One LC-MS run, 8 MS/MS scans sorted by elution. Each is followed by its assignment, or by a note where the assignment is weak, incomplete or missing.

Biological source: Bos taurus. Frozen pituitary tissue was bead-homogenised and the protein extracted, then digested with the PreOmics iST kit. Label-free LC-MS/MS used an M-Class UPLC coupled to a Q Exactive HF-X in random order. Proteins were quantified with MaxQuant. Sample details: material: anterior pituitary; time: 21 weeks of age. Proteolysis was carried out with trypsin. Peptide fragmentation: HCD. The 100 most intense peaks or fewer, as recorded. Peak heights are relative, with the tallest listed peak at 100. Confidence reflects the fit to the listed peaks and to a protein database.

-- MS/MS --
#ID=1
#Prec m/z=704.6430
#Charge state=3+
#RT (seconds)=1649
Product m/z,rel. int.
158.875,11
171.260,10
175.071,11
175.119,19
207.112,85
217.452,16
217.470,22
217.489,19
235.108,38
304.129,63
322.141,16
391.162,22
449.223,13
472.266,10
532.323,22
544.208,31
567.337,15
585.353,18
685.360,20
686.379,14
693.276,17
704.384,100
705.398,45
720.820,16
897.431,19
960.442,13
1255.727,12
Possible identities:
* AYSSFNPPM[Oxidation]SDPDRPPC[Carbamidomethyl]R with an M+2 precursor | 35%
* AYSSFNP[Oxidation]PMSDPDRPPC[Carbamidomethyl]R with an M+2 precursor | 25%
* AYSSFNPP[Oxidation]MSDPDRPPC[Carbamidomethyl]R with an M+2 precursor | 25%
* another sequence or form | 15%
Measured neutral mass: 2110.907 Da (M+2 peak)
Fragment matches (first sequence): 175.12 y_1 +R; 685.36 y_5; 897.43 y_7 +PD; 449.22 y_7++; 720.82 y_12++; 235.11 b_2 +AY; 322.14 b_3 +S; 304.13 b_3-H2O; 391.16 b_4-H2O; 207.11 a_2; 175.07 internal SS; 544.21 internal PPM[Oxidation]SD

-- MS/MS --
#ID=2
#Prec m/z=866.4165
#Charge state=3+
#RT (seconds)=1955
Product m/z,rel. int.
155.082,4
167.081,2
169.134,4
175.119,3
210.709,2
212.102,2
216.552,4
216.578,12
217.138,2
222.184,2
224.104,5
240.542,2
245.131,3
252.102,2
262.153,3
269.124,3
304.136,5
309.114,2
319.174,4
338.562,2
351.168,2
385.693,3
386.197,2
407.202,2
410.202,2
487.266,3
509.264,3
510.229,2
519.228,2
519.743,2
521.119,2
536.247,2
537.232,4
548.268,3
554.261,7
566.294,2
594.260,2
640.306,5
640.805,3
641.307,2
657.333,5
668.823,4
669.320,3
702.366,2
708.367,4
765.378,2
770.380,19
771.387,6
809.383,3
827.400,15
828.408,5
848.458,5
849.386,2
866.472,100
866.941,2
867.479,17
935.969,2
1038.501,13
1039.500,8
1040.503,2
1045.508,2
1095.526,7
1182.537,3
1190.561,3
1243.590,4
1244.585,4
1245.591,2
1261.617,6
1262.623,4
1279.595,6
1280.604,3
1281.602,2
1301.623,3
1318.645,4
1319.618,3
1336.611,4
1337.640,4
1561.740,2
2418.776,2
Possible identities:
* GENGPVGPTGPVGAAGPSGPNGP[Oxidation]P[Oxidation]GPAGSR | 75%
* another sequence or form | 25%
Measured neutral mass: 2596.228 Da
Fragment matches: 175.12 y_1 +R; 262.15 y_2 +S; 319.17 y_3 +G; 487.27 y_5 +PA; 657.33 y_7 +P[Oxidation]G; 770.38 y_8 +P[Oxidation]; 385.69 y_8++; 827.40 y_9 +G; 1038.50 y_11 +PN; 519.74 y_11++; 1095.53 y_12 +G; 548.27 y_12++; 1182.54 y_13 +S; 1279.60 y_14 +P; 640.31 y_14++; 1336.61 y_15 +G; 668.82 y_15++; 554.26 b_6; 809.38 b_9 +GPT; 1190.56 b_14; 1261.62 b_15 +A; 1318.65 b_16 +G; 1319.62 y_15-NH3; 536.25 b_6-H2O; 537.23 b_6-NH3; 594.26 b_7-NH3; 849.39 b_10-NH3; 1045.51 b_12-NH3; 1243.59 b_15-H2O; 1301.62 b_16-NH3; 155.08 internal GP; 212.10 internal PN; 269.12 internal NGP; 510.23 internal PSGPNG; 386.20 y_8++ isotope; 640.81 y_14++ isotope; 641.31 y_14++ 2nd isotope; 669.32 y_15++ isotope; 771.39 y_8 isotope; 828.41 y_9 isotope; 1039.50 y_11 isotope; 1040.50 y_11 2nd isotope; 1244.59 b_15-H2O isotope; 1245.59 b_15-H2O 2nd isotope; 1262.62 b_15 isotope; 1280.60 y_14 isotope; 1281.60 y_14 2nd isotope

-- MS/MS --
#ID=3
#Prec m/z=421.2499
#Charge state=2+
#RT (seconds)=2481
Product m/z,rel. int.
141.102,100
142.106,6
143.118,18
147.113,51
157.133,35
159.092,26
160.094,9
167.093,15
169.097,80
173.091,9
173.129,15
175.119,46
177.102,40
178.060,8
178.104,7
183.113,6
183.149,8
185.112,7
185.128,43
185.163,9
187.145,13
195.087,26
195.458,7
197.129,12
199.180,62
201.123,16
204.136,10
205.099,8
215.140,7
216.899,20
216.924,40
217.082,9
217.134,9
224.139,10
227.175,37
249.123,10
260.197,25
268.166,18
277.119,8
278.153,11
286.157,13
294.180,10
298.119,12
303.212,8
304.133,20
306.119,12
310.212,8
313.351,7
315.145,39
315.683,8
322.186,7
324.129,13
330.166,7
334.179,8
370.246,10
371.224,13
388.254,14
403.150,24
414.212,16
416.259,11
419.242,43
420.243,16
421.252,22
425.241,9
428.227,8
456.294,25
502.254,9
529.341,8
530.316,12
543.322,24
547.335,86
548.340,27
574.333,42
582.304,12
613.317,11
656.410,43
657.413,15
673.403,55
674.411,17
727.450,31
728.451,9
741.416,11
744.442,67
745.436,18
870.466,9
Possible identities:
* PAVWQLK | 99%
Mods: none
Formula: C41H64N10O9
Matched intensity: 32%
Measured neutral mass: 840.485 Da
Fragment matches: 147.11 y_1 +K; 260.20 y_2 +L; 388.25 y_3 +Q; 574.33 y_4 +W; 673.40 y_5 +V; 744.44 y_6 +A; 169.10 b_2 +PA; 268.17 b_3 +V; 582.30 b_5 +WQ; 370.25 y_3-H2O; 141.10 a_2; 421.25 prec++; 414.21 internal VWQ; 428.23 internal WQL; 159.09 imm W; 142.11 a_2 isotope; 674.41 y_5 isotope

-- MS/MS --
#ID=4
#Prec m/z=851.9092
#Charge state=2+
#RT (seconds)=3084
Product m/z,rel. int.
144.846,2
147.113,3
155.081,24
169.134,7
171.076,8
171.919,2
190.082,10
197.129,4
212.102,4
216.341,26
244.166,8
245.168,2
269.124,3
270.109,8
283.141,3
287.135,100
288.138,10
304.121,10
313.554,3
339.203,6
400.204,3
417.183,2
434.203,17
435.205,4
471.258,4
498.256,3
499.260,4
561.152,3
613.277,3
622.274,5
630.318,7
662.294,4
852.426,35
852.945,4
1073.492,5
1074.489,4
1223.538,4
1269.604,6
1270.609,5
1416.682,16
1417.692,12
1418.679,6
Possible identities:
* AC[Carbamidomethyl]KPDLSAETPVFPGN | 90%
Mods: carbamidomethylation on C2
Formula: C74H115N19O25S
Matched intensity: 61%
Measured neutral mass: 1701.804 Da
Fragment matches: 190.08 y_2 +GN; 287.14 y_3 +P; 434.20 y_4 +F; 630.32 y_6 +PV; 1073.49 b_10; 1269.60 b_12 +PV; 1416.68 b_13 +F; 269.12 y_3-H2O; 270.11 y_3-NH3; 155.08 internal PG; 169.13 internal PV-CO; 197.13 internal PV; 288.14 y_3 isotope; 435.21 y_4 isotope; 1074.49 b_10 isotope; 1270.61 b_12 isotope; 1417.69 b_13 isotope

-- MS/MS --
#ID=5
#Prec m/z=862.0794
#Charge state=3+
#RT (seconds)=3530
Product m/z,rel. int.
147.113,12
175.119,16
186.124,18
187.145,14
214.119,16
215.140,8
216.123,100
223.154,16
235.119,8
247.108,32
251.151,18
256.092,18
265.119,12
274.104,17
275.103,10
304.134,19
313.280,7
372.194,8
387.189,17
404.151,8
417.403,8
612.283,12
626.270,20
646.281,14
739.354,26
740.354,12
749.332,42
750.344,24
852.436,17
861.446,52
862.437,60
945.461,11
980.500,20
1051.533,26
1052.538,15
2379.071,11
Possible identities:
* RYEYHPVC[Carbamidomethyl]ADLQAQILQC[Carbamidomethyl]YR with an M+1 precursor | 99%
Mods: carbamidomethylation on C8 and carbamidomethylation on C18
Formula: C113H171N33O33S2
Matched intensity: 31%
Measured neutral mass: 2583.216 Da (M+1 peak)
Fragment matches: 175.12 y_1 +R; 626.27 y_4 +QC[Carbamidomethyl]Y; 739.35 y_5 +L; 852.44 y_6 +I; 980.50 y_7 +Q; 1051.53 y_8 +A; 612.28 b_4; 749.33 b_5 +H; 945.46 b_7 +PV; 646.28 b_10++ +C[Carbamidomethyl]AD; 740.35 y_5 isotope; 1052.54 y_8 isotope

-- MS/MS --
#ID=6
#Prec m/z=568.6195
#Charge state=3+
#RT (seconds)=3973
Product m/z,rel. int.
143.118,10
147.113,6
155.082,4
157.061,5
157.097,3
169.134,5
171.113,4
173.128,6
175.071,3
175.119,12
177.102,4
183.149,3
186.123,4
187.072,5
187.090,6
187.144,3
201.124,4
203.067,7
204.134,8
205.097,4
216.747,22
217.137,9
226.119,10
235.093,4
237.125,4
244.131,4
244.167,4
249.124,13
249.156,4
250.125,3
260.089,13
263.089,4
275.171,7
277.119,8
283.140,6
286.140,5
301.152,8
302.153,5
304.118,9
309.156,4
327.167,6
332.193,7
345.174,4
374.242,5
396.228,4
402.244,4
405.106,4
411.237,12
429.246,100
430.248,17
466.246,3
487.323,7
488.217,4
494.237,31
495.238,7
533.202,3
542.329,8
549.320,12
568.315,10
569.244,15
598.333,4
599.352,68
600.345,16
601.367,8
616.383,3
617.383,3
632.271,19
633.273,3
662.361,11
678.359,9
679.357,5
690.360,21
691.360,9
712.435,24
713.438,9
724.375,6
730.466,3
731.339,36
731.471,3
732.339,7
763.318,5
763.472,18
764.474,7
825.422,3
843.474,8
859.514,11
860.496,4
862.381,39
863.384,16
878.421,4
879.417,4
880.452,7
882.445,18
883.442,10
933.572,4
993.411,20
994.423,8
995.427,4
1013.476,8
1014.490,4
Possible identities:
* RSSYPVMGFEFQVR with an M+1 precursor | 90%
Mods: none
Formula: C77H115N21O21S
Matched intensity: 17%
Measured neutral mass: 1702.837 Da (M+1 peak)
Fragment matches: 175.12 y_1 +R; 402.24 y_3 +QV; 549.32 y_4 +F; 678.36 y_5 +E; 825.42 y_6 +F; 882.45 y_7 +G; 1013.48 y_8 +M; 494.24 b_4; 690.36 b_6 +PV; 878.42 b_8 +MG; 662.36 a_6; 495.24 b_4 isotope; 679.36 y_5 isotope; 691.36 b_6 isotope; 879.42 b_8 isotope; 883.44 y_7 isotope

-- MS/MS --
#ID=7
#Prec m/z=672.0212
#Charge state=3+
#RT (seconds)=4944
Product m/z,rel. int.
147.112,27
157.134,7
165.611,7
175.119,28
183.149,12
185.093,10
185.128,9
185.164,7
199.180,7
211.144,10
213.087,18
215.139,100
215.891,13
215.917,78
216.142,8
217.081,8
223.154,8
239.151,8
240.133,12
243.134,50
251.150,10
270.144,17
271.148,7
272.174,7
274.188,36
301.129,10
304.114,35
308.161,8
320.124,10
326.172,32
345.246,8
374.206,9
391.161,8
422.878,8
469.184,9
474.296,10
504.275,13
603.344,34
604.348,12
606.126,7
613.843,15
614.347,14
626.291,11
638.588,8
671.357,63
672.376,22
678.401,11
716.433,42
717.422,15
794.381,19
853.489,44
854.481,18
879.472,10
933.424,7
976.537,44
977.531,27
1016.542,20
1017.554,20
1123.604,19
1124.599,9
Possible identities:
* LEGDFAQKFPYLEEVVK with an M+2 precursor | 99%
Mods: none
Formula: C95H142N20O28
Matched intensity: 35%
Measured neutral mass: 2013.042 Da (M+2 peak)
Fragment matches: 147.11 y_1 +K; 345.25 y_3 +VV; 474.30 y_4 +E; 603.34 y_5 +E; 716.43 y_6 +L; 879.47 y_7 +Y; 976.54 y_8 +P; 1123.60 y_9 +F; 243.13 b_2 +LE; 215.14 a_2; 320.12 internal GDF; 374.21 internal PYL; 391.16 internal GDFA; 216.14 a_2 isotope; 604.35 y_5 isotope; 1124.60 y_9 isotope

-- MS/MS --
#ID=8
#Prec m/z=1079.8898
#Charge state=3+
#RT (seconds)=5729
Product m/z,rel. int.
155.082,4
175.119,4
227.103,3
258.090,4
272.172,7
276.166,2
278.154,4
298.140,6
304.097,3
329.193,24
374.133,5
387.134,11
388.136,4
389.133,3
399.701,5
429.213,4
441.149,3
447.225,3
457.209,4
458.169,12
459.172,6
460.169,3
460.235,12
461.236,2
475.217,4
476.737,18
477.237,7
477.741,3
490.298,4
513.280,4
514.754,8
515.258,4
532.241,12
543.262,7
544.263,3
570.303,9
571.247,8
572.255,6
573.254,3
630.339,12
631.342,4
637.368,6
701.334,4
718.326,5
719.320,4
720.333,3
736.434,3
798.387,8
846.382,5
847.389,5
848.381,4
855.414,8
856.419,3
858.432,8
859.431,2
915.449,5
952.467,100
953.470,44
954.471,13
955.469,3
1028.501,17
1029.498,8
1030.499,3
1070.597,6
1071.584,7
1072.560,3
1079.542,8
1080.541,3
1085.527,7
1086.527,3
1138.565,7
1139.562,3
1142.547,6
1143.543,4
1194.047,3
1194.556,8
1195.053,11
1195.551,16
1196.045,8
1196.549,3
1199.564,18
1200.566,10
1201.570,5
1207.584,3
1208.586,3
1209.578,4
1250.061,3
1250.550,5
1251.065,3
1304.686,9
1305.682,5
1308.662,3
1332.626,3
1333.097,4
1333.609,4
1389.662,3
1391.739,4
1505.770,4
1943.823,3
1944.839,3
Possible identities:
* EGGKVTLTTDLLSTSDLNSPDENLVFTITR with an M+1 precursor | 90%
Mods: none
Formula: C139H230N36O52
Matched intensity: 20%
Measured neutral mass: 3236.648 Da (M+1 peak)
Fragment matches: 175.12 y_1 +R; 276.17 y_2 +T; 490.30 y_4 +TI; 637.37 y_5 +F; 736.43 y_6 +V; 1304.69 y_11; 1505.77 y_13 +NS; 858.43 y_15-H2O++; 952.47 y_17-H2O++; 1305.68 y_11 isotope